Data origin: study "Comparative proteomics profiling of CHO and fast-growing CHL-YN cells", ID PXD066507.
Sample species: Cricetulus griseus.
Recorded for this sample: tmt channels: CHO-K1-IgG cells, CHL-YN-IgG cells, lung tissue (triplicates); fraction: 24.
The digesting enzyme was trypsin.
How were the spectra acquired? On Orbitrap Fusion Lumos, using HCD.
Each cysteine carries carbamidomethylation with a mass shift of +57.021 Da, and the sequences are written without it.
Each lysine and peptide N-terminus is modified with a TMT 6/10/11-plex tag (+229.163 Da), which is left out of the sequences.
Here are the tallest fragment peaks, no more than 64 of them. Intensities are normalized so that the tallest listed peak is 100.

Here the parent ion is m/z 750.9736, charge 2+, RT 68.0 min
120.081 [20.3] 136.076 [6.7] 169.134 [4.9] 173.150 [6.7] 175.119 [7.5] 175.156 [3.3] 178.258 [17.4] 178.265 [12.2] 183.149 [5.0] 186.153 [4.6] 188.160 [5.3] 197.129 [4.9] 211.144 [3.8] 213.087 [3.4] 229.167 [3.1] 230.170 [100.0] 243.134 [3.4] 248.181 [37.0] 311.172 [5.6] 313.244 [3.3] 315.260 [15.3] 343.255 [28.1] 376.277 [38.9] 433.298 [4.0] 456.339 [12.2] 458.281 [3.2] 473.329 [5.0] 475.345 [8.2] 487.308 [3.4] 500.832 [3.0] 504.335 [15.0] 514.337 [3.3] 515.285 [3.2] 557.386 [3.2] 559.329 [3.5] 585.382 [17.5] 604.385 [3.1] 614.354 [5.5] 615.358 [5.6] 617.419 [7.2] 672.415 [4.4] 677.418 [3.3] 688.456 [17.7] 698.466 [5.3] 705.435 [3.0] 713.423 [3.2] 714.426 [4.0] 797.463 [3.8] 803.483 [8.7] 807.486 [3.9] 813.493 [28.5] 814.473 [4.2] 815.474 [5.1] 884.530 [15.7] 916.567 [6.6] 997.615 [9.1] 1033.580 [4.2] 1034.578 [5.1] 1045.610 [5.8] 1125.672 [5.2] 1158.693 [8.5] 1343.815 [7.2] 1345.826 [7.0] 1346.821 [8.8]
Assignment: LLELDALQK (high)
PTMs: only the fixed ones
Elemental formula: C63[13C]8H123N13[15N]2O19
Theoretical neutral mass: 1499.9329 Da
Intensity explained: 57%
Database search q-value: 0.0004
Order taken from the database: none
Ion assignments: 376.277: y(1) +K; 504.335: y(2) +Q; 617.419: y(3) +L; 688.456: y(4) +A; 803.483: y(5) +D; 916.567: y(6) +L; 1045.610: y(7) +E; 1158.693: y(8) +L; 343.255: b(1) +L; 456.339: b(2) +L; 585.382: b(3) +E; 698.466: b(4) +L; 813.493: b(5) +D; 884.530: b(6) +A; 997.615: b(7) +L; 1125.672: b(8) +Q; 487.308: y(2)-NH3; 315.260: a(1); 557.386: a(3); 243.134: internal-LE; 230.170: cleaved tag